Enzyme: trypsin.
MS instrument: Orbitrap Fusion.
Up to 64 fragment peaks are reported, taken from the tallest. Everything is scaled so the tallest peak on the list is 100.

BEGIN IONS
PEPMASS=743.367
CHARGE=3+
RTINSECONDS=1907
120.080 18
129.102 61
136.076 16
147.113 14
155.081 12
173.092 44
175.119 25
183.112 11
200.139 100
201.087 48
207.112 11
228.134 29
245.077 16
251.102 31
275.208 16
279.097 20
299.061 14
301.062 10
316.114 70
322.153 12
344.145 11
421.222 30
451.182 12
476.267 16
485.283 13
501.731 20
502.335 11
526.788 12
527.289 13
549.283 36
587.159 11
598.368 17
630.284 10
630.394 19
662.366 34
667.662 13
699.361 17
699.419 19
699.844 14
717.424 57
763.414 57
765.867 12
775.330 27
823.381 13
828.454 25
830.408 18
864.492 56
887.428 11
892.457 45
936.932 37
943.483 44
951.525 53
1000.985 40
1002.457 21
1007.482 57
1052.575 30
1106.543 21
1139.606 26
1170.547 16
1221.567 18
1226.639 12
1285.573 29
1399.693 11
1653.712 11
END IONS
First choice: NIKLDDMGDSSTSFSQNLKK
Probability: 99%
PTMs: none
Formula: C93H154N26O35S
Calculated monoisotopic mass: 2227.0791 Da
Share of listed intensity explained: 47%
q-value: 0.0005
Fragment ions: a2 200.14, y1-H2O 129.10, y6 717.42, y7 864.49, y8 951.53, y18++ 1000.99, y17++ 936.93, y9 1052.58, b2 228.13, y10 1139.61, b9 1002.46, b9++ 501.73, y6-H2O 699.42, y5 630.39, immonium F 120.08, b7 830.41, b6 699.36, y8++ 476.27, y2 275.21, y13++ 699.84, y1 147.11, y18+++ 667.66, y9++ isotope 527.29, y11 1226.64, y9++ 526.79, int(LDD) 344.15, y4 502.34, b8 887.43, b12-H2O++ 630.28
Looks chimeric with: AEDYDETLQVM(ox)R, 2+, precursor 743.33. Ions: y1 175.12, b2 201.09, b3 316.11, y2 322.15, y3 421.22, y4 549.28, y5 662.37, y6 763.41, y7 892.46, y8 1007.48, y9 1170.55, y10 1285.57